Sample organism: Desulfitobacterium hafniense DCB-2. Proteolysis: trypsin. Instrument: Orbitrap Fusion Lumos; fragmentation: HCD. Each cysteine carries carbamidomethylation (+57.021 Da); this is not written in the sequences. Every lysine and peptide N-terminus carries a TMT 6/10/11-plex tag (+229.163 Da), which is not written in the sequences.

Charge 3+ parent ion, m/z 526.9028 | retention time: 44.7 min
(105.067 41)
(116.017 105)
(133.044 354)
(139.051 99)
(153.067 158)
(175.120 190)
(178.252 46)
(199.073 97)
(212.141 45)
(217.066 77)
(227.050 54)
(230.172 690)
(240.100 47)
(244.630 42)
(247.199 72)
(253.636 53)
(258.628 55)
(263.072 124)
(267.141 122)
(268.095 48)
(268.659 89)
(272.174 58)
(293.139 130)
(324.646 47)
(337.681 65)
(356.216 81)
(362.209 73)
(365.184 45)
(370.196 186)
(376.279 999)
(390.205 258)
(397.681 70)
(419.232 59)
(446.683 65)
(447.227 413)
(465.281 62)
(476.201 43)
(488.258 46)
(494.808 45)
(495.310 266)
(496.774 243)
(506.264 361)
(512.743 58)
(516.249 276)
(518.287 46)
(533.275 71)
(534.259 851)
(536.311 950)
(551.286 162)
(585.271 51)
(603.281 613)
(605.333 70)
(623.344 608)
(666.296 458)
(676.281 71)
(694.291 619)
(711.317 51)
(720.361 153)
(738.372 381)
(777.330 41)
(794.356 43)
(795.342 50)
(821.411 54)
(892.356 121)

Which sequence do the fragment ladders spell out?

The precursor is at m/z 526.9028, its charge is 3+, and its neutral mass is 1577.687 Da.

From the C-terminus, the y series, with water plus one proton (19.018) as its origin:
y1 376.279: +357.261 = K(+229.16)
y2 536.311: +160.032 = C(+57.02)
y3 623.344: +87.033 = S
y4 738.372: +115.028 = D
Step from the final y ion to the whole peptide (MH+): 840.32 = an unresolved gap

b-ion ladder, read starting at the N-terminus, from a single proton (1.007):
b1 390.205: +389.198 = C(+57.02) with the terminal +229.16
b2 447.227: +57.022 = G
b3 534.259: +87.032 = S
b4 694.291: +160.032 = C(+57.02)

Given the precursor mass, the b ion at 694.291 and the y ion at 738.372 break bonds that are 147.04 apart: M(+15.99)

Match: CGSCM(ox)DSCK, calculated mass 1577.671 Da.

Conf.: confident, 99%
Peaks accounted for: [(133.044, "immonium C(cam)"), (230.172, "intact tag"), (263.072, "int. M(ox)D"), (268.659, "y2++"), (362.209, "a1"), (376.279, "y1"), (390.205, "b1"), (419.232, "a2"), (447.227, "b2"), (506.264, "a3"), (516.249, "b3-H2O"), (534.259, "b3"), (536.311, "y2"), (605.333, "y3-H2O"), (623.344, "y3"), (666.296, "a4"), (676.281, "b4-H2O"), (694.291, "b4"), (720.361, "y4-H2O"), (738.372, "y4"), (777.330, "b5-CH4SO"), (821.411, "y5-CH4SO"), (892.356, "b6-CH4SO")]